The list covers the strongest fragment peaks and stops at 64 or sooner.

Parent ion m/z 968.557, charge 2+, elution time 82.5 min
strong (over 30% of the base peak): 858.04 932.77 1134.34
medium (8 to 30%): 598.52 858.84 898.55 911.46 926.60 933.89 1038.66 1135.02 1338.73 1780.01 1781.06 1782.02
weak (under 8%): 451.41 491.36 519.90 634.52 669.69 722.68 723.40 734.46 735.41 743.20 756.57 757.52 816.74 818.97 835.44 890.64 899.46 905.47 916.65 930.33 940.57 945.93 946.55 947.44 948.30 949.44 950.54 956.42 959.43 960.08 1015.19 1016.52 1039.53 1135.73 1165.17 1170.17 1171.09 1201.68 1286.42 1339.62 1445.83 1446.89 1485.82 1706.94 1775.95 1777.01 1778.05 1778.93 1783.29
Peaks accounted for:
- y1, 451.41
- b2, 491.36
- y2, 598.52
- y6++, 723.40
- y3, 735.41
- y4, 898.55
- y4 13C, 899.46
- b4, 1038.66
- b4 13C, 1039.53
- b5, 1201.68
- b6, 1338.73
- b6 13C, 1339.62
- y6, 1445.83
- y6 13C, 1446.89
- b7, 1485.82
Sequences that fit:
- (tmtpro)-ADK(tmtpro)DYHFK(tmtpro) [almost certain, 98%]
Modified residues: a TMTpro tag on the N-terminus, a TMTpro tag on K3 and a TMTpro tag on K8
Elemental formula: C71[13C]21H141N15[15N]6O23
Monoisotopic mass: 1935.1036 Da
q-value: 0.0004
Measured neutral mass: 1935.099 Da
Residues whose order the peaks leave open: A1-D2, K3-D4

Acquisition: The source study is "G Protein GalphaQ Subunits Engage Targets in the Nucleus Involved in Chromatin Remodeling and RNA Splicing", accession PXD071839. The biological source of the sample is Homo sapiens. Sample details: strain: HEK293A; material: cells; extract: streptavidin pulldown of biotinylated proteins; multiplexed conditions: Galphaq(Q209L)-TurboID, Galphaq(wild type)-TurboID, TurboID-CaaX control. Protein cleavage by trypsin. These are CID spectra acquired on Orbitrap Fusion. MS2 resolution: low (0.5 m/z tolerance).